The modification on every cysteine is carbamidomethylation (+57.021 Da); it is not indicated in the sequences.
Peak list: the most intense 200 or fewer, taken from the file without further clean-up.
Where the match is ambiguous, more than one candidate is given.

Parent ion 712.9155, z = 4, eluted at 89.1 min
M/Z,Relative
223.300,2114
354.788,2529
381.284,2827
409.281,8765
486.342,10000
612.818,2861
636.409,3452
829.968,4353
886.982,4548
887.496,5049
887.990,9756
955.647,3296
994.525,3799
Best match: LPVVIGGLLDVDCSEDVIKNLILVVR 60%
Peak labels: 381.284 -> a4, 409.281 -> b4, 486.342 -> y4, 636.409 -> b7, 886.982 -> y15++

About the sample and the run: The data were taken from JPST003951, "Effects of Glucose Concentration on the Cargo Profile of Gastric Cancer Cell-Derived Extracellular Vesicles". Sample organism: Mus musculus. Sample conditions: strain: GAN-KP gastric cancer cells; material: extracellular vesicles from conditioned medium. The sample was digested using trypsin. Spectra from Q Exactive.